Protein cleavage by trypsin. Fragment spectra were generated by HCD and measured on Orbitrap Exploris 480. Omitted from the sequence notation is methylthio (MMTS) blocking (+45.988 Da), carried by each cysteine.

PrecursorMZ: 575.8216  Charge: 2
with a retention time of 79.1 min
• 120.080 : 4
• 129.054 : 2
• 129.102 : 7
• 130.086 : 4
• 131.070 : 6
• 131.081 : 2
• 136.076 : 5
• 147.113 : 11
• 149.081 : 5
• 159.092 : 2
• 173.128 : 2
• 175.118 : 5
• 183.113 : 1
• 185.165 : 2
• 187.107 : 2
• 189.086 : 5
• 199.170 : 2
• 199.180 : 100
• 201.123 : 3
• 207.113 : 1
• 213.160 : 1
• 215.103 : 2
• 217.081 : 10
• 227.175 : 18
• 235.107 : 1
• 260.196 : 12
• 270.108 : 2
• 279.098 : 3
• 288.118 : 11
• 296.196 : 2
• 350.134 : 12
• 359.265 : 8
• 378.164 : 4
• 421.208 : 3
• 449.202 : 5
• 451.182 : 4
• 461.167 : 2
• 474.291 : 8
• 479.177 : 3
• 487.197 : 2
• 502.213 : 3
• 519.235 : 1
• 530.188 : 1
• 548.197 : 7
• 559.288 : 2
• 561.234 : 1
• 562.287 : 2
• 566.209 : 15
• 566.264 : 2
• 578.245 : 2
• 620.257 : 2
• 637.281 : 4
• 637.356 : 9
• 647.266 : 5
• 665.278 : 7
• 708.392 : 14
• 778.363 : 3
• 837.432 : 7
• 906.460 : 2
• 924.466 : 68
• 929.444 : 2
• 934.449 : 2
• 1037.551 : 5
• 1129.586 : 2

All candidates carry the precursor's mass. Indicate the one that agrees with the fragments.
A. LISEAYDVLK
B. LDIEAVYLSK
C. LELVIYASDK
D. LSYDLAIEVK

Answer: A
Matched b and y ions per candidate: 10 for A, 2 for B, 2 for C and 3 for D.

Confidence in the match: near certain, 99%
Fragment ions:
199.180 → a2
924.466 → y8
227.175 → b2
708.392 → y6
260.196 → y2
350.134 → internal AYD
288.118 → internal SEA
147.113 → y1
217.081 → internal SE
637.356 → y5
474.291 → y4
359.265 → y3
837.432 → y7
129.102 → y1-H2O
136.076 → Y immonium
1037.551 → y9
449.202 → internal AYDV
189.086 → internal SE-CO
378.164 → internal YDV
130.086 → y1-NH3
451.182 → internal SEAY
201.123 → internal IS
479.177 → internal EAYD
279.098 → internal YD
906.460 → y8-H2O
215.103 → internal DV
173.128 → internal IS-CO
185.165 → internal VL-CO
296.196 → b3-H2O
187.107 → internal DV-CO
270.108 → internal SEA-H2O
213.160 → internal VL
183.113 → internal IS-H2O
235.107 → internal AY
207.113 → internal AY-CO